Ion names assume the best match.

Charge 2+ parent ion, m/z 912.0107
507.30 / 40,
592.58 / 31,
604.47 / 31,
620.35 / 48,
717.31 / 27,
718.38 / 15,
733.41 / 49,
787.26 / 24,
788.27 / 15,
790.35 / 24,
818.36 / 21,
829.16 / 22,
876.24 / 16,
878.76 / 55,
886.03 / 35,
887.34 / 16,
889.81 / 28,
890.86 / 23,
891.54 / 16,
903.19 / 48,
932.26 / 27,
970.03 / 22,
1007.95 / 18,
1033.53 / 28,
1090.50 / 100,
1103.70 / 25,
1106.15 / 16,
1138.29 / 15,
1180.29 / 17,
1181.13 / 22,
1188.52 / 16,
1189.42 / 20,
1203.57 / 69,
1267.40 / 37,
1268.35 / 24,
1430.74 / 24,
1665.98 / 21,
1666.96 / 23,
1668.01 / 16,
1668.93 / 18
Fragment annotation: 604.47 = y3, 717.31 = y4, 818.36 = y5, 1033.53 = y7, 1090.50 = y8, 1203.57 = y9, 1430.74 = y11, 507.30 = b2, 620.35 = b3, 733.41 = b4, 790.35 = b5, 891.54 = b6, 903.19 = precursor-H2O++, 718.38 = y4 13C
Candidate peptides:
1. [TMT6plex]-YNILGTNTIMD[Dehydrated]K[TMT6plex] 80%
Precursor neutral mass: 1822.007 Da

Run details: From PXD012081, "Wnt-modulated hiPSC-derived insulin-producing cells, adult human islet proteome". Sample origin: Homo sapiens. Cleaved with trypsin. Data were collected with CID fragmentation on Orbitrap Fusion. Low-resolution MS/MS; allow 0.5 m/z on fragment masses.